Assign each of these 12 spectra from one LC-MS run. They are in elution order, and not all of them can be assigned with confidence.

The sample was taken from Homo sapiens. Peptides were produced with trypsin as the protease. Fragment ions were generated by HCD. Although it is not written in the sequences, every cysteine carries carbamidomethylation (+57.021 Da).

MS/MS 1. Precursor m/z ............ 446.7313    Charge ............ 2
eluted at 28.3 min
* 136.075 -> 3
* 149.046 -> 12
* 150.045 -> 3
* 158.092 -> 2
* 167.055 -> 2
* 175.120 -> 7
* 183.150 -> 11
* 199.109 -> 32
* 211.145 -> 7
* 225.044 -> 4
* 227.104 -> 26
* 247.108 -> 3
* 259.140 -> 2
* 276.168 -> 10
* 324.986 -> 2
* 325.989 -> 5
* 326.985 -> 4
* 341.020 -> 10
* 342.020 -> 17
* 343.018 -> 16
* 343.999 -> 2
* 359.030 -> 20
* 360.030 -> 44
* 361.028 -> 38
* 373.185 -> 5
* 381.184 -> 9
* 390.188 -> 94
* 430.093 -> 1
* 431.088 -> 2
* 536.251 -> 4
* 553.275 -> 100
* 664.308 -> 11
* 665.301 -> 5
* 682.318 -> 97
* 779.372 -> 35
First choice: LPEYNTR - confident
Modifications: none; Protein match: Outer dynein arm-docking complex subunit 3 (ODAD3, A5D8V7); Neutral mass: 891.448 Da; Order not fixed by the main ion series: Y4-N5
Identified fragments: 175.120 = y1, 276.168 = y2, 553.275 = y4, 682.318 = y5, 779.372 = y6, 390.188 = y6^2, 211.145 = b2, 158.092 = y1-17, 259.140 = y2-17, 373.185 = y3-17, 536.251 = y4-17, 664.308 = y5-18, 381.184 = y6-18^2, 183.150 = a2, 199.109 = int. PE-28, 227.104 = int. PE, 136.075 = imm. Y

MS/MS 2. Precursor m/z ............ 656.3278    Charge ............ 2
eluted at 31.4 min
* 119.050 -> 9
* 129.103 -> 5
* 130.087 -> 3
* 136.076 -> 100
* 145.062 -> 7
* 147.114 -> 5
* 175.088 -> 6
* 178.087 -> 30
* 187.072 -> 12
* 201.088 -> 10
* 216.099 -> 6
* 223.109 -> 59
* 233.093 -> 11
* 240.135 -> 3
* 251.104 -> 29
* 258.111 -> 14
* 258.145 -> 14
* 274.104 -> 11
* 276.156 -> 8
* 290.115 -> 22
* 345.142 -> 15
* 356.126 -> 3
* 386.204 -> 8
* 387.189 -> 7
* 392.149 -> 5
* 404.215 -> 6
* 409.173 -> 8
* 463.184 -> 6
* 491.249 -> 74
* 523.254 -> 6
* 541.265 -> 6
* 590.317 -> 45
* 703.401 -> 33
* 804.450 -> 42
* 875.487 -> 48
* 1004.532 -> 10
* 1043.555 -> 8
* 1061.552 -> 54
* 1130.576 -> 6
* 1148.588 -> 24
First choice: YSGEATLVSQQ(+0.98)K - fairly confident
Modifications: deamidation on Q11; Protein match: Outer dynein arm-docking complex subunit 3 (ODAD3, A5D8V7); Neutral mass: 1310.641 Da; Order not fixed by the main ion series: none
Identified fragments: 147.114 = y1, 276.156 = y2, 404.215 = y3, 491.249 = y4, 590.317 = y5, 703.401 = y6, 804.450 = y7, 875.487 = y8, 1004.532 = y9, 1061.552 = y10, 1148.588 = y11, 251.104 = b2, 129.103 = y1-18, 130.087 = y1-17, 258.145 = y2-18, 386.204 = y3-18, 387.189 = y3-17, 1130.576 = y11-18, 233.093 = b2-18, 290.115 = b3-18, 223.109 = a2, 145.062 = int. SG, 187.072 = int. GE, 201.088 = int. EA, 216.099 = int. SQ, 258.111 = int. QQ(+0.98), 274.104 = int. SGE, 345.142 = int. SQQ(+0.98), 136.076 = imm. Y

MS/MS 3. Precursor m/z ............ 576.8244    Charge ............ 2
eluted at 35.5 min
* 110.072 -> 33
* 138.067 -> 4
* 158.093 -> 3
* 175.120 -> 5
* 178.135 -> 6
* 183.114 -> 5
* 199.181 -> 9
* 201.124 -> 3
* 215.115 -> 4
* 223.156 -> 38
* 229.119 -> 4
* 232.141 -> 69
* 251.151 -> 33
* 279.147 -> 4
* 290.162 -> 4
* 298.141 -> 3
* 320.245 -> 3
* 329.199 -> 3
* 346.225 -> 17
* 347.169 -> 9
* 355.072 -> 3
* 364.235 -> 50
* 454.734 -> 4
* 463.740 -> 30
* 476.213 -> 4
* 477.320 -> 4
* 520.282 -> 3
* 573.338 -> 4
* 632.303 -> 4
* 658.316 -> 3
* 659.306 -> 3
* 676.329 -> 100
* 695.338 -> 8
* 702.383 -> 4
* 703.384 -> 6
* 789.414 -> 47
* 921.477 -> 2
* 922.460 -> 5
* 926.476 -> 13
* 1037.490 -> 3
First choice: LIHITVEDGR - confident
Modifications: none; Protein match: Outer dynein arm-docking complex subunit 3 (ODAD3, A5D8V7); Neutral mass: 1151.634 Da; Order not fixed by the main ion series: T5-V6
Identified fragments: 175.120 = y1, 232.141 = y2, 347.169 = y3, 476.213 = y4, 676.329 = y6, 789.414 = y7, 926.476 = y8, 463.740 = y8^2, 520.282 = y9^2, 364.235 = b3, 477.320 = b4, 158.093 = y1-17, 215.115 = y2-17, 658.316 = y6-18, 659.306 = y6-17, 454.734 = y8-18^2, 346.225 = b3-18, 199.181 = a2, 183.114 = int. TV-18, 201.124 = int. TV, 223.156 = int. IH-28, 229.119 = int. VE, 251.151 = int. IH, 110.072 = imm. H

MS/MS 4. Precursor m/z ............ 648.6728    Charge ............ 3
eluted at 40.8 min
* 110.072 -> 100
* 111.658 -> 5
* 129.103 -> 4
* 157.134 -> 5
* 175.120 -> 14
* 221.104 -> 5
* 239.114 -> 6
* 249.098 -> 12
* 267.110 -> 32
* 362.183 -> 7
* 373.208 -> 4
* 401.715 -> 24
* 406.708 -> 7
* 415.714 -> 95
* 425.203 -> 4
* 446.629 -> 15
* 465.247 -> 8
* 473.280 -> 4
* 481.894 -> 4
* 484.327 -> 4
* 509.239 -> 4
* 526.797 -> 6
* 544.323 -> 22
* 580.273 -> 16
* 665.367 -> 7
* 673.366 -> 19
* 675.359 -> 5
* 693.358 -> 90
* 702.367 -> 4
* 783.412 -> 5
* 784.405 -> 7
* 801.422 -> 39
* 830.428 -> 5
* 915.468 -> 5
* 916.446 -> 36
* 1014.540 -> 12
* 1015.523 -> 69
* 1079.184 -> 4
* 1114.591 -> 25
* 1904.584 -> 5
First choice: HELEALHVVN(+0.98)QEALNAR - confident
Modifications: deamidation on N10; Protein match: Outer dynein arm-docking complex subunit 3 (ODAD3, A5D8V7); Neutral mass: 1942.997 Da; Order not fixed by the main ion series: H1-E2, L3-E4, L14-A16
Identified fragments: 175.120 = y1, 473.280 = y4, 544.323 = y5, 673.366 = y6, 801.422 = y7, 916.446 = y8, 1015.523 = y9, 1114.591 = y10, 267.110 = b2, 509.239 = b4, 580.273 = b5, 693.358 = b6, 830.428 = b7, 415.714 = b7^2, 465.247 = b8^2, 783.412 = y7-18, 784.405 = y7-17, 249.098 = b2-18, 362.183 = b3-18, 675.359 = b6-18, 406.708 = b7-18^2, 239.114 = a2, 665.367 = a6, 110.072 = imm. H

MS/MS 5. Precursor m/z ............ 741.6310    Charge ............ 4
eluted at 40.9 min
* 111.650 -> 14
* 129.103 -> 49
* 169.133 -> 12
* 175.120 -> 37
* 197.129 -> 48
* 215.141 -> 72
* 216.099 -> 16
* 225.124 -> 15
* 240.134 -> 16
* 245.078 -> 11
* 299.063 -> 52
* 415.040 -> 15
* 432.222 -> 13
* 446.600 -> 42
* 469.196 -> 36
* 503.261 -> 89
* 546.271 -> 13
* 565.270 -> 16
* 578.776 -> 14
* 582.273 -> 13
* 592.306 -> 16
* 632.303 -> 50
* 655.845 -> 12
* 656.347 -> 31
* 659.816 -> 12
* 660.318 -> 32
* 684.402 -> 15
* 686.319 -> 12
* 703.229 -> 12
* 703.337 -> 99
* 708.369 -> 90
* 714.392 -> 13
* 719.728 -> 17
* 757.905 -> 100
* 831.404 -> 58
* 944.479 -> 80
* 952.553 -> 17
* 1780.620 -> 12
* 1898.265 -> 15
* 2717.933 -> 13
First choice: ELEDLKYSGEATLVSQQKLQAEAQER - fairly confident
Modifications: none; Protein match: Outer dynein arm-docking complex subunit 3 (ODAD3, A5D8V7); Neutral mass: 2962.495 Da; Order not fixed by the main ion series: E1-L13, S15-K18, Q24-E25
Identified fragments: 175.120 = y1, 432.222 = y3, 503.261 = y4, 632.303 = y5, 703.337 = y6, 831.404 = y7, 944.479 = y8, 708.369 = y12^2, 757.905 = y13^2, 686.319 = y6-17, 592.306 = y10-17^2, 655.845 = y11-18^2, 656.347 = y11-17^2, 225.124 = b2-18, 469.196 = b4-18, 582.273 = b5-18, 659.816 = b12-18^2, 215.141 = a2, 216.099 = int. SQ, 245.078 = int. ED

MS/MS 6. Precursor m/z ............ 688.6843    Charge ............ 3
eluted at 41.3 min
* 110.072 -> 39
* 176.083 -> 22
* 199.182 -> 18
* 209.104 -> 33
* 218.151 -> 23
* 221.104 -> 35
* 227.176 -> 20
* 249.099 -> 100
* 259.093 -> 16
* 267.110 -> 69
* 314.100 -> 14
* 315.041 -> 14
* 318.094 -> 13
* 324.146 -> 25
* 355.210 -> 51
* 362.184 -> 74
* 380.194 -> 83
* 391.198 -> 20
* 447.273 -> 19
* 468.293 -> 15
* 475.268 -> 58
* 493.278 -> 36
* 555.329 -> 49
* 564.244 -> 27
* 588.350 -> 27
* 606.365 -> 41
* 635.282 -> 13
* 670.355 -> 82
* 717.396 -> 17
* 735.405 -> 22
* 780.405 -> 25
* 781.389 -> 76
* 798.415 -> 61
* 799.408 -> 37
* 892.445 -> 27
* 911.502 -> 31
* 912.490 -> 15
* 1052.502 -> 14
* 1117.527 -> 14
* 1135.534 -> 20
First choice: EHLLLQ(+0.98)SDDTIQDSLHAK - confident
Modifications: deamidation on Q6; Protein match: Outer dynein arm-docking complex subunit 3 (ODAD3, A5D8V7); Neutral mass: 2063.031 Da; Order not fixed by the main ion series: E1-H2, S7-D9, A17-K18
Identified fragments: 218.151 = y2, 355.210 = y3, 468.293 = y4, 555.329 = y5, 670.355 = y6, 798.415 = y7, 911.502 = y8, 267.110 = b2, 380.194 = b3, 493.278 = b4, 606.365 = b5, 735.405 = b6, 1052.502 = b9, 780.405 = y7-18, 781.389 = y7-17, 391.198 = y7-17^2, 249.099 = b2-18, 362.184 = b3-18, 475.268 = b4-18, 588.350 = b5-18, 717.396 = b6-18, 1135.534 = b10-18, 199.182 = int. LL-28, 209.104 = int. HA, 227.176 = int. LL, 318.094 = int. SDD, 110.072 = imm. H

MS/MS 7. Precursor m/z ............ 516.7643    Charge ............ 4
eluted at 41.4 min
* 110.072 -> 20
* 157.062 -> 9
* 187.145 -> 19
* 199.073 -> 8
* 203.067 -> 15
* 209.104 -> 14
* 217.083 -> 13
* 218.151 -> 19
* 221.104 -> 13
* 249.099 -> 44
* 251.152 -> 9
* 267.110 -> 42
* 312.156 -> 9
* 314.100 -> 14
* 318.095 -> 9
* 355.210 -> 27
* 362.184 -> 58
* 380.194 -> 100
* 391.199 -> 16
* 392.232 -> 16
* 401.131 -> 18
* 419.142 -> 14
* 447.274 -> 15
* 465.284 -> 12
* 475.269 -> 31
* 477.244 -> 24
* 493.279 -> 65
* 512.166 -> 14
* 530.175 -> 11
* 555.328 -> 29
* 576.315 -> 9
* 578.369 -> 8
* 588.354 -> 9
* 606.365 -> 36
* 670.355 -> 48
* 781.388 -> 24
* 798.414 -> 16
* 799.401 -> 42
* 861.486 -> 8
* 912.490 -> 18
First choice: EHLLLQSDDTIQ(+0.98)DSLHAK - leaning / EHLLLQ(+0.98)SDDTIQDSLHAK - doubtful
The site of the modification is ambiguous.
Protein match: Outer dynein arm-docking complex subunit 3 (ODAD3, A5D8V7); Neutral mass: 2063.028 Da
Identified fragments (first sequence): 218.151 = y2, 355.210 = y3, 555.328 = y5, 670.355 = y6, 799.401 = y7, 912.490 = y8, 267.110 = b2, 380.194 = b3, 493.279 = b4, 606.365 = b5, 781.388 = y7-18, 391.199 = y7-18^2, 249.099 = b2-18, 362.184 = b3-18, 475.269 = b4-18, 588.354 = b5-18, 465.284 = a4, 578.369 = a5, 199.073 = int. DT-18, 203.067 = int. SD, 209.104 = int. HA, 217.083 = int. DT, 251.152 = int. HL, 318.095 = int. SDD, 419.142 = int. SDDT, 110.072 = imm. H

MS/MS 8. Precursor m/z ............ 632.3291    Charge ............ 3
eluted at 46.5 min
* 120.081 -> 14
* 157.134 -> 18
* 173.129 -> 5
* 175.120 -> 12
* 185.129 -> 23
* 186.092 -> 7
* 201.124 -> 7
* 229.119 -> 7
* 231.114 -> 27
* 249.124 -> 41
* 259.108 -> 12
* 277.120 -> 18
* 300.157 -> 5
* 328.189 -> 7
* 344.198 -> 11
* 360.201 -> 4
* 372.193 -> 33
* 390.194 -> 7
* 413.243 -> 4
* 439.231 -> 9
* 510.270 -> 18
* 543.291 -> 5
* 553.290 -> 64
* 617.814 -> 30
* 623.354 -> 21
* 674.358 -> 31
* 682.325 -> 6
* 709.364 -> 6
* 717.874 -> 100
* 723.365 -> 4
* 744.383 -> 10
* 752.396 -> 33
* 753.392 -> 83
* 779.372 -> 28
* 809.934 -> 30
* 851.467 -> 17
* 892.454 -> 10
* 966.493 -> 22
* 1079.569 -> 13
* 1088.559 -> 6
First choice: EFLASLEGRLPEYNTR - confident
Modifications: none; Protein match: Outer dynein arm-docking complex subunit 3 (ODAD3, A5D8V7); Neutral mass: 1893.965 Da; Order not fixed by the main ion series: E1-F2, L3-A4, G8-R9, E12-Y13, N14-T15
Identified fragments: 175.120 = y1, 682.325 = y5, 779.372 = y6, 390.194 = y6^2, 892.454 = y7, 553.290 = y9^2, 617.814 = y10^2, 674.358 = y11^2, 717.874 = y12^2, 809.934 = y14^2, 277.120 = b2, 753.392 = b13^2, 1088.559 = y9-17, 709.364 = y12-17^2, 259.108 = b2-18, 372.193 = b3-18, 744.383 = b13-18^2, 249.124 = a2, 157.134 = int. LA-28, 173.129 = int. SL-28, 185.129 = int. LA, 201.124 = int. SL, 300.157 = int. LEG, 120.081 = imm. F

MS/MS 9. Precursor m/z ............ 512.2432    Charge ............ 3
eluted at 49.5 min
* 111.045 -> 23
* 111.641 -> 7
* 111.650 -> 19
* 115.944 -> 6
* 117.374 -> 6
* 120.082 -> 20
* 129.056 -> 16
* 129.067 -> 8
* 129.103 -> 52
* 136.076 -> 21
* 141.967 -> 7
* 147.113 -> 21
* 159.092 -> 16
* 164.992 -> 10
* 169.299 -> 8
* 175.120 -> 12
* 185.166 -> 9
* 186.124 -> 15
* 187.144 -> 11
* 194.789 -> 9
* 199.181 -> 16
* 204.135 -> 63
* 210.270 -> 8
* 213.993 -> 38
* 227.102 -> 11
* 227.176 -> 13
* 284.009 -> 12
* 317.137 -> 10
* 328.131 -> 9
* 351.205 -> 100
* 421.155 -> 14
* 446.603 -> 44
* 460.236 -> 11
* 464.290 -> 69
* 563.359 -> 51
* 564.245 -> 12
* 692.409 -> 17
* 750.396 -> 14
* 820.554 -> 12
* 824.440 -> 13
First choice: WSM(+15.99)YQMEVIFGK - leaning / WSMYQM(+15.99)EVIFGK - doubtful
The site of the modification is ambiguous.
Protein match: Outer dynein arm-docking complex subunit 3 (ODAD3, A5D8V7); Neutral mass: 1533.708 Da
Identified fragments (first sequence): 147.113 = y1, 204.135 = y2, 351.205 = y3, 464.290 = y4, 563.359 = y5, 692.409 = y6, 421.155 = b3, 129.103 = y1-18, 186.124 = y2-18, 120.082 = imm. F, 136.076 = imm. Y, 159.092 = imm. W

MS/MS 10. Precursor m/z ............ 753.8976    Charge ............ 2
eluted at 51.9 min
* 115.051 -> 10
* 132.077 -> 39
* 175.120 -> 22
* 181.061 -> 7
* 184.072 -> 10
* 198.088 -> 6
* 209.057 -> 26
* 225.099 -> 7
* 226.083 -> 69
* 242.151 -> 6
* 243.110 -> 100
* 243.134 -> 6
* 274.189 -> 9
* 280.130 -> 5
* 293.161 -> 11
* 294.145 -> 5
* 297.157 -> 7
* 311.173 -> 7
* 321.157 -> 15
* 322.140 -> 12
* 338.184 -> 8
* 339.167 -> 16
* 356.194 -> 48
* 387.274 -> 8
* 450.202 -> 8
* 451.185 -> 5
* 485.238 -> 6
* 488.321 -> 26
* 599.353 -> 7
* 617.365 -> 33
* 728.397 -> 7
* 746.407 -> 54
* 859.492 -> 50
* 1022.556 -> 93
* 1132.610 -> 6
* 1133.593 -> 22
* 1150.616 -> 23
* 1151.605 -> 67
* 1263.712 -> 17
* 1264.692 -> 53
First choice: NQLQ(+0.98)YLEETLVR - confident
Modifications: deamidation on Q4; Protein match: Outer dynein arm-docking complex subunit 3 (ODAD3, A5D8V7); Neutral mass: 1505.781 Da; Order not fixed by the main ion series: N1-Q2
Identified fragments: 175.120 = y1, 274.189 = y2, 387.274 = y3, 488.321 = y4, 617.365 = y5, 746.407 = y6, 859.492 = y7, 1022.556 = y8, 1151.605 = y9, 1264.692 = y10, 243.110 = b2, 356.194 = b3, 485.238 = b4, 599.353 = y5-18, 728.397 = y6-18, 1133.593 = y9-18, 225.099 = b2-18, 226.083 = b2-17, 338.184 = b3-18, 339.167 = b3-17, 242.151 = int. QL, 243.134 = int. LQ(+0.98)

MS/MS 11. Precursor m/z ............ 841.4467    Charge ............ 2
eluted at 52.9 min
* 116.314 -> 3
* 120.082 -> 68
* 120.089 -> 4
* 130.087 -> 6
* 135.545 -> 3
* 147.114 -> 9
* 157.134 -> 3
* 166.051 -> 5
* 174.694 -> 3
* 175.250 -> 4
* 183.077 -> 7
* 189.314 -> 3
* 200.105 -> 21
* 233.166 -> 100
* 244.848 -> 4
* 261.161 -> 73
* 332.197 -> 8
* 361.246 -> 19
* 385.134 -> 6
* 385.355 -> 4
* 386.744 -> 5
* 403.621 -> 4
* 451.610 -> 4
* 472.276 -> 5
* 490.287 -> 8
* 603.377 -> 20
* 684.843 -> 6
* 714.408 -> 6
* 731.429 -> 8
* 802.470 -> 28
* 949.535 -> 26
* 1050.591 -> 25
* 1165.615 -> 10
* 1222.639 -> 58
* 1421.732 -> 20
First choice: FLAQGDTFAQLETLK - confident
Modifications: none; Protein match: Outer dynein arm-docking complex subunit 3 (ODAD3, A5D8V7); Neutral mass: 1680.879 Da; Order not fixed by the main ion series: F1-L2, T13-L14
Identified fragments: 147.114 = y1, 361.246 = y3, 490.287 = y4, 603.377 = y5, 731.429 = y6, 802.470 = y7, 949.535 = y8, 1050.591 = y9, 1165.615 = y10, 1222.639 = y11, 1421.732 = y13, 261.161 = b2, 332.197 = b3, 130.087 = y1-17, 472.276 = y4-18, 714.408 = y6-17, 233.166 = a2, 200.105 = int. AQ, 120.082 = imm. F

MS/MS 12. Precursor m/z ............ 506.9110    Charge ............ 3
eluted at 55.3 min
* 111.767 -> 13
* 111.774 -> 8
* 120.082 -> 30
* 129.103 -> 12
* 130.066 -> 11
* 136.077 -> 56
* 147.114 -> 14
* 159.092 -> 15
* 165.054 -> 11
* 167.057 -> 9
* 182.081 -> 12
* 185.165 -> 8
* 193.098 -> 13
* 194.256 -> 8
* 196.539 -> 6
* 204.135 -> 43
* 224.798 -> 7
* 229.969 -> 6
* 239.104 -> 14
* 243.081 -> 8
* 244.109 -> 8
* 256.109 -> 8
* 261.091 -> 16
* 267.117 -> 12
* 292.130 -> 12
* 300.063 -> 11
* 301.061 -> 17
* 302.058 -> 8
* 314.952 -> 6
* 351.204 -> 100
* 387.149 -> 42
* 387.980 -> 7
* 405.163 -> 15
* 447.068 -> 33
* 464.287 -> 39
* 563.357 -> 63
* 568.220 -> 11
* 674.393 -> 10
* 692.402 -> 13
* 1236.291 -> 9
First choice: WSMYQMEVIFGK - confident
Modifications: none; Protein match: Outer dynein arm-docking complex subunit 3 (ODAD3, A5D8V7); Neutral mass: 1517.711 Da; Order not fixed by the main ion series: W1-M3, Q5-M6
Identified fragments: 147.114 = y1, 204.135 = y2, 351.204 = y3, 464.287 = y4, 563.357 = y5, 692.402 = y6, 405.163 = b3, 568.220 = b4, 129.103 = y1-18, 674.393 = y6-18, 256.109 = b2-18, 387.149 = b3-18, 243.081 = int. ME-18, 261.091 = int. ME, 292.130 = int. YQ, 120.082 = imm. F, 136.077 = imm. Y, 159.092 = imm. W